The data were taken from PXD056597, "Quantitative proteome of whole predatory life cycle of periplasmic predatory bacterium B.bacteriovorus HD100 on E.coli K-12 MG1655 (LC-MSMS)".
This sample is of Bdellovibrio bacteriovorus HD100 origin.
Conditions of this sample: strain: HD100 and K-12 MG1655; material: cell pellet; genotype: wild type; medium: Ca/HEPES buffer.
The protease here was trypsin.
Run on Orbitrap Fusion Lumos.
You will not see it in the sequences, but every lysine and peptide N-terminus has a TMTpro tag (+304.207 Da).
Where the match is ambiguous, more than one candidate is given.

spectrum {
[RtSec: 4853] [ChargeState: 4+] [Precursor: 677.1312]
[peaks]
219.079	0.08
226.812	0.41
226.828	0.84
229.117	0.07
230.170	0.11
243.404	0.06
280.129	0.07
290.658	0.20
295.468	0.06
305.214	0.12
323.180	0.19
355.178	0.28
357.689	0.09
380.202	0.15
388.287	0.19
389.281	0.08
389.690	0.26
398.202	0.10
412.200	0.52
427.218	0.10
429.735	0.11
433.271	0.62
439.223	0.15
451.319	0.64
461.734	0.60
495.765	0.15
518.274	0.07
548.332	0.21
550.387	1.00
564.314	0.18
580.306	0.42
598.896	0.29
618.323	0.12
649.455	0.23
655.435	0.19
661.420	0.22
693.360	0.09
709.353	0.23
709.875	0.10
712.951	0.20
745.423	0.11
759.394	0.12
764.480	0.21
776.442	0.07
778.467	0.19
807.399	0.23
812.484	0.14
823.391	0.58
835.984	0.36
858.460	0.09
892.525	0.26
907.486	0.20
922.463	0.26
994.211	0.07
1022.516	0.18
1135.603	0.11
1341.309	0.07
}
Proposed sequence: GAM(+15.99)ENVIDMDLKDVVK
Probability correct: 99%
PTMs: oxidation on M3
Molecular formula: C99[13C]21H204N22[15N]6O36S2
Error: -0.2 ppm
Backbone bonds with an ion: 14 of 15
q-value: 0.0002
From protein: Tail-specific protease (prc, Q6MP94)
Observed mass: 2704.496 Da
Order taken from the database: G1-A2
Peak assignments: y2 at 550.387, y1 at 451.319, b2 at 433.271, b5 at 823.391, b3 at 580.306, y9++ at 835.984, y5++ at 598.896, y10++ at 892.525, b6 at 922.463, y3 at 649.455, b4 at 709.353, DLK internal at 661.420, y4 at 764.480, KD internal at 548.332, y7++ at 712.951, y6++ at 655.435, y8++ at 778.467, b5-CH4SO at 759.394, cleaved tag at 305.214, b6-CH4SO at 858.460, AM(+15.99) internal at 219.079, DLKD internal at 776.442, ID internal at 229.117